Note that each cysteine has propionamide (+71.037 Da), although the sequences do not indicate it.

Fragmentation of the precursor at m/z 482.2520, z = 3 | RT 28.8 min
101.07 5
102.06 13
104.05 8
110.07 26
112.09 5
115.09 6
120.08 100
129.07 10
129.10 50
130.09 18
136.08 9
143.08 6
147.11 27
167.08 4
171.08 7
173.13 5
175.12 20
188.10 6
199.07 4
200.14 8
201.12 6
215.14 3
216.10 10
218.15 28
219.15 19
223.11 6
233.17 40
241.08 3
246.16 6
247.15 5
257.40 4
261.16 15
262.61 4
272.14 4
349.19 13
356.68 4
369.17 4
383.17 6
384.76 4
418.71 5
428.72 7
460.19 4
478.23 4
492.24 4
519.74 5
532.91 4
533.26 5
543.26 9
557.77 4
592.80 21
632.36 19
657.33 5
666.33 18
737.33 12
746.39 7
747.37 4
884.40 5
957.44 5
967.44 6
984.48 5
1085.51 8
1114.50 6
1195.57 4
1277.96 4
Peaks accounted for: immonium M = 104.05, immonium H = 110.07, immonium R-NH3 = 112.09, immonium F = 120.08, y1-H2O = 129.10, y1-NH3 = 130.09, y1 = 147.11, y2-H2O = 200.14, y2-NH3 = 201.12, y2 = 218.15, internal FV-CO = 219.15, a2 = 233.17, internal FV = 247.15, b2 = 261.16, internal DR = 272.14, y3 = 349.19, y7(2+) = 428.72, y9(2+) = 543.26, y10(2+) = 592.80, y11-H2O(2+) = 657.33, y11(2+) = 666.33, y9 = 1085.51
Suggested sequence: IFVNDDRHVMAK
Posterior probability: 0.99
Not ruled out: none close
Mods: none
Monoisotopic mass: 1443.7293 Da
Share of listed intensity explained: 63%
Bonds covered: 7 of 11
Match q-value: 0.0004
Order not fixed by the main ion series: N4-D5, D6-V9

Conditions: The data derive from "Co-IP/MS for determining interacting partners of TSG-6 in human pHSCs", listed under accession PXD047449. The sample is from Homo sapiens. The protease here was trypsin. Data were collected with HCD fragmentation on Orbitrap Fusion.